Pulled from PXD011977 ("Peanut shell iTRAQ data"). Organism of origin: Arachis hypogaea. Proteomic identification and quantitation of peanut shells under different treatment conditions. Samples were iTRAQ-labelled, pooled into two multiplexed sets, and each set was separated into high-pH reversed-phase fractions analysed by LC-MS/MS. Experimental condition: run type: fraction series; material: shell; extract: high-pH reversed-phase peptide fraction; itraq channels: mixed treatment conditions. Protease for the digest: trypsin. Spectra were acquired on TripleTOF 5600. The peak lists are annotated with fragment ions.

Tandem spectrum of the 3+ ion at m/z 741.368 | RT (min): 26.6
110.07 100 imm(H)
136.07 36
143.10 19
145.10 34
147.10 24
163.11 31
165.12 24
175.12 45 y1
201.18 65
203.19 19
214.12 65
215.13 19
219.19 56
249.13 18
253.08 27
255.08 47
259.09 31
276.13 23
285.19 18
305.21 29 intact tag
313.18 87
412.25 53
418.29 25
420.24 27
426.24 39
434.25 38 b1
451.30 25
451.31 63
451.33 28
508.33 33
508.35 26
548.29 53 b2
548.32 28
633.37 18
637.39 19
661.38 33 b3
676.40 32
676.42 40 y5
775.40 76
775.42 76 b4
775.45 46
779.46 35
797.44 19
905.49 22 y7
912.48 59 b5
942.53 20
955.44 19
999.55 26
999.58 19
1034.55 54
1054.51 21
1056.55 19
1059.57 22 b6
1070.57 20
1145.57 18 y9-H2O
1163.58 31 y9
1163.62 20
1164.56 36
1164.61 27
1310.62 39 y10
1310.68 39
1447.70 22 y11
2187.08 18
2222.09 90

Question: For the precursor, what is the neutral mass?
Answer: The value is 2221.082 Da, the product of (m/z − 1.00728) and 3.

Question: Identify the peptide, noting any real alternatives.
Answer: (itraq8)-ENINHFEENDFQILR
How sure: near certain

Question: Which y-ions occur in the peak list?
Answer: y1, y5, y7, y9, y10 and y11.

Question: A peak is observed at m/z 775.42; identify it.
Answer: At m/z 775.42: b4, corresponding to the first 4 residues (ENIN), charge 1+.

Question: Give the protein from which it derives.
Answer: V-type proton ATPase subunit H (Ahy_B01g052559, A0A445APS4), residues 377 to 391; it is shared, with other genes numbering 1.

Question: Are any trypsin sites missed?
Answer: No missed sites.